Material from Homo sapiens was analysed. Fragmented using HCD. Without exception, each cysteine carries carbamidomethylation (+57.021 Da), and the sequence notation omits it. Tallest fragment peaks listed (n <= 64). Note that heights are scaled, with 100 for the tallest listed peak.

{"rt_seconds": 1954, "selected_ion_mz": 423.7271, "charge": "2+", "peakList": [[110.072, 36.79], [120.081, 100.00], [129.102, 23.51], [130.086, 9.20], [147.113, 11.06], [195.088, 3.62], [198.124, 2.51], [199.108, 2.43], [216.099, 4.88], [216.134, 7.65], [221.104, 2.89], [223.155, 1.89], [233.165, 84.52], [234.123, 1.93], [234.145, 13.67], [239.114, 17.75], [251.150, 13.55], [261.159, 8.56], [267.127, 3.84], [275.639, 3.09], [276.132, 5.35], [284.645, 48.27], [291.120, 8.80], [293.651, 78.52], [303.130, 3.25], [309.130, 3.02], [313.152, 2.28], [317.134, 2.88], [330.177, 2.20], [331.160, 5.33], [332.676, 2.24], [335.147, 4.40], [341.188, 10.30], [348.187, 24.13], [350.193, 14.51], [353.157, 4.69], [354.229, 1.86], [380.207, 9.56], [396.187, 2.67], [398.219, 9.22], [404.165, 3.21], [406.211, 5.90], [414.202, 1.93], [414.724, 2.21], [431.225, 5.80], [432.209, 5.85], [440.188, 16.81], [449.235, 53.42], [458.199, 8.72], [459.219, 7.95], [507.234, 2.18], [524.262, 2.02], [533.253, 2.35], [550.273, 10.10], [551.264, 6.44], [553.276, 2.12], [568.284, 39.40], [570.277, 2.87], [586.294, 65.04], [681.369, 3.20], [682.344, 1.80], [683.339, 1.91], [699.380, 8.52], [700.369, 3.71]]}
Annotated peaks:
110.072,imm H
120.081,imm F
129.102,y1-H2O+
130.086,y1-NH3+
147.113,y1+
216.099,int TN
216.134,y2-H2O+
221.104,int HT-H2O
223.155,int LH-CO
233.165,a2+
234.145,y2+
239.114,int HT
251.150,int LH
261.159,b2+
284.645,y5-H2O++
293.651,y5++
303.130,int TNS
330.177,y3-H2O+
331.160,y3-NH3+
335.147,int HTN-H2O
341.188,y6-H2O++
348.187,y3+
350.193,y6++
353.157,int HTN
380.207,b3-H2O+
398.219,b3+
414.724,parent-H2O++
431.225,y4-H2O+
432.209,y4-NH3+
440.188,int HTNS
449.235,y4+
568.284,y5-H2O+
586.294,y5+
681.369,y6-H2O+
699.380,y6+
Candidate peptides:
- FLHTNSK: 99%
Modified residues: none
Elemental formula: C38H59N11O11
Mass error: +0.1 ppm
Bonds covered: 6 of 6
Precursor neutral mass: 845.440 Da
Order taken from the database: none